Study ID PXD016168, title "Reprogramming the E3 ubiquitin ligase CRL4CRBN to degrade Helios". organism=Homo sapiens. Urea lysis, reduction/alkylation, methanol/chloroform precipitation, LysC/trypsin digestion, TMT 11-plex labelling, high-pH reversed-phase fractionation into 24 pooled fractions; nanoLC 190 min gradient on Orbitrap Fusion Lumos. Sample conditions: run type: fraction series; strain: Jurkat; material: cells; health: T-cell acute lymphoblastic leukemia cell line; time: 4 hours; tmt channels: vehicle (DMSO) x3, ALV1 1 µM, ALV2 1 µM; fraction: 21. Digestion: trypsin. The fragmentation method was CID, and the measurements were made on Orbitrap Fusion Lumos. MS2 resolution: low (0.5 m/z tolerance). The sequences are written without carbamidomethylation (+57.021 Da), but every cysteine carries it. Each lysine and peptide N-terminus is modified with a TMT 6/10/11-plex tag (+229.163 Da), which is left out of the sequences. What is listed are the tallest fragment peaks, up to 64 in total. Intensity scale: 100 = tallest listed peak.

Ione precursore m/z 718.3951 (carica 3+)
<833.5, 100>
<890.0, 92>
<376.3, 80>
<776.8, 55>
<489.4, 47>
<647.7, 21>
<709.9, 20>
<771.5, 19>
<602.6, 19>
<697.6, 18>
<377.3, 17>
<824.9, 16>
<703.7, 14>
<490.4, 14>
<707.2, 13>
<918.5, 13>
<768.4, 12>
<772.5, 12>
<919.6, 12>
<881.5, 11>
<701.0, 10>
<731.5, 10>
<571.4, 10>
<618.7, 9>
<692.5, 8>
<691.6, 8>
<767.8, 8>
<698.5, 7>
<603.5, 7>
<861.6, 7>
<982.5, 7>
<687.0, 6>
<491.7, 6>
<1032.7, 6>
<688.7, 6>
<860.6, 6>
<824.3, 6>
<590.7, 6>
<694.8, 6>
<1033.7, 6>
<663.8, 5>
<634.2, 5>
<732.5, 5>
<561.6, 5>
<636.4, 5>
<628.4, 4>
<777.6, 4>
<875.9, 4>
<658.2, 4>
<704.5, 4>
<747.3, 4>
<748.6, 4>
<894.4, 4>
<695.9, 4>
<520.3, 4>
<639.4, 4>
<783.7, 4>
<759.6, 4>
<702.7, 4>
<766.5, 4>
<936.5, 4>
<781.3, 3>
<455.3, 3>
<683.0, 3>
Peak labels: 376.3 -> y1+; 489.4 -> y2+; 602.6 -> y3+; 731.5 -> y4+; 860.6 -> y5+; 618.7 -> y8++; 571.4 -> b3+; 771.5 -> b5+; 918.5 -> b6+; 1032.7 -> b7+; 647.7 -> b9++; 776.8 -> b11++; 377.3 -> y1+ isotope; 490.4 -> y2+ isotope; 603.5 -> y3+ isotope; 732.5 -> y4+ isotope; 772.5 -> b5+ isotope
Top hit: NLNSLFNNM[+15.9949]EELIK
Chance of being right: 99%
Lower-ranked matches: none in contention
Precursor mass error: +1.4 ppm
Precursor neutral mass: 2152.163 Da
Order taken from the database: N1-N3, S4-L5, N8-M9